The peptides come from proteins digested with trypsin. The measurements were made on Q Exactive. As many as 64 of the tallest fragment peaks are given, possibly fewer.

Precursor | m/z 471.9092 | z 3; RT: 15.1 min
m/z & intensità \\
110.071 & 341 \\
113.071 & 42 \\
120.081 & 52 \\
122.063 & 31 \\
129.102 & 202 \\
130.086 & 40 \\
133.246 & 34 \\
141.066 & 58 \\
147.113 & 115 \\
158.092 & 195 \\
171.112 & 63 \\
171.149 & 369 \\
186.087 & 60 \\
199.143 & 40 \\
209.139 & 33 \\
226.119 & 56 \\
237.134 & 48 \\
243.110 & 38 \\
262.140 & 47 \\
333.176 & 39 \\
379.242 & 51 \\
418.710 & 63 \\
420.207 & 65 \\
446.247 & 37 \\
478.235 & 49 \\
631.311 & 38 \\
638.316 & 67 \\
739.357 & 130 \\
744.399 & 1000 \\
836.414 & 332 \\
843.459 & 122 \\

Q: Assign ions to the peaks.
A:
147.113 y1 +K
262.140 y2 +D
333.176 y3 +A
420.207 y4 +S
638.316 y6 +FA
739.357 y7 +T
836.414 y8 +P
418.710 y8²⁺
186.087 b2 +NA
243.110 b3 +G
129.102 y1-H2O
130.086 y1-NH3
478.235 y9-H2O²⁺
158.092 a2
171.149 int VV-CO
199.143 int VV
209.139 int VH-CO
237.134 int VH
110.071 immonium H
120.081 immonium F

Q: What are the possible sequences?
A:
1. NAGVVHPTFASADK	99%